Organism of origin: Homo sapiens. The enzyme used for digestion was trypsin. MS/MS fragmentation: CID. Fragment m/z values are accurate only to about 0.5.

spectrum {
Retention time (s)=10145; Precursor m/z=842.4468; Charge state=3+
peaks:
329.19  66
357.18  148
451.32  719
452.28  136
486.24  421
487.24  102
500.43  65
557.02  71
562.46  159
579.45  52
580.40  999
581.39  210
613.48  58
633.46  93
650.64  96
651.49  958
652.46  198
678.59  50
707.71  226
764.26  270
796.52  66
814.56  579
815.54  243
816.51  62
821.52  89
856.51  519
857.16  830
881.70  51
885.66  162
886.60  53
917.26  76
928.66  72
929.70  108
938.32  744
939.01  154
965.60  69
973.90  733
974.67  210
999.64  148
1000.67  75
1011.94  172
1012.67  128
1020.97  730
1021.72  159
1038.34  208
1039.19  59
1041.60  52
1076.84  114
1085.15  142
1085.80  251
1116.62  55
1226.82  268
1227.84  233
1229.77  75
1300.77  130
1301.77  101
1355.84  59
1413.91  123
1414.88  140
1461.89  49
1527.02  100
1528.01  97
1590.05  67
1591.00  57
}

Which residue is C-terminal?
Lysine, K.

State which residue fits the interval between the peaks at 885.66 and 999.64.
Difference 113.98, in line with asparagine (N) (residue mass 114.04).

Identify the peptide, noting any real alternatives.
DAGIEPGPDTYLALLNAYAEK[+304.2071] (prob. 0.99)

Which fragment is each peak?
{"y(1)": 451.32, "y(2)": 580.40, "y(3)": 651.49, "y(4)": 814.56, "y(5)": 885.66, "y(6)": 999.64, "y(6)^2": 500.43, "y(7)^2": 557.02, "y(8)^2": 613.48, "y(16)^2": 1020.97, "y(17)^2": 1085.15, "b(4)": 357.18, "b(5)": 486.24, "b(11)": 1116.62, "b(12)": 1229.77, "b(13)": 1300.77, "b(14)^2": 707.71, "b(15)^2": 764.26, "b(17)^2": 856.51, "b(18)^2": 938.32, "b(19)^2": 973.90, "b(20)^2": 1038.34, "y(2)-H2O": 562.46, "y(3)-H2O": 633.46, "y(4)-H2O": 796.52, "a(4)": 329.19, "y(1) iso1": 452.28, "b(5) iso1": 487.24, "y(2) iso1": 581.39, "y(3) iso1": 652.46, "y(4) iso1": 815.54, "y(5) iso1": 886.60, "y(6) iso1": 1000.67, "b(13) iso1": 1301.77}

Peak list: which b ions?
b4, b5, b11, b12, b13, b14, b15, b17, b18, b19 and b20.

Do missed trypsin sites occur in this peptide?
No missed sites.